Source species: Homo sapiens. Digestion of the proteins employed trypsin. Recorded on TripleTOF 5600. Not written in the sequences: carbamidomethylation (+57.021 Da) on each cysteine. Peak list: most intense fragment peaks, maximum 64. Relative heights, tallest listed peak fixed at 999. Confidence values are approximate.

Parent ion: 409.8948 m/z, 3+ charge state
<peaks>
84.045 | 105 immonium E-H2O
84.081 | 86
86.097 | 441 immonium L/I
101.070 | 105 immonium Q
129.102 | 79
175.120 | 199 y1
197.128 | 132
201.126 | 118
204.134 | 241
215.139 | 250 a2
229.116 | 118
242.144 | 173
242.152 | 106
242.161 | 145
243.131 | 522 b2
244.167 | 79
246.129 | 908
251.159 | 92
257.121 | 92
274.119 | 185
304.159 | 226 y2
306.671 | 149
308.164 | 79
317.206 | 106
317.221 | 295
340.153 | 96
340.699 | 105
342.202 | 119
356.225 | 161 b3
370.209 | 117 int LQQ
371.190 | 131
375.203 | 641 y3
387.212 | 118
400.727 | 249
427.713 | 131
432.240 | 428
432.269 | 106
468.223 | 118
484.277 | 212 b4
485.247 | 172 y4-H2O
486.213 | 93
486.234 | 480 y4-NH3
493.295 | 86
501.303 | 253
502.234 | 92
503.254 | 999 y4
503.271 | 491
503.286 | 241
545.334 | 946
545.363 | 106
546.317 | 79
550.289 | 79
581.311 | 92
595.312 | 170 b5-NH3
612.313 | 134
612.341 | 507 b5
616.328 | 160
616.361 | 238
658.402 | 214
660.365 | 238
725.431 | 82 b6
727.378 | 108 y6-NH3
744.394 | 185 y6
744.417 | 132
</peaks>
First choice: LELQQLQAER
Conf.: confident
Mods: none
Mass error: +0.5 ppm
Bonds covered: 8 of 9
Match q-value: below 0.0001
Protein match: Nestin (NES, P48681)
Protein positions: 223-232
Taxon: Homo sapiens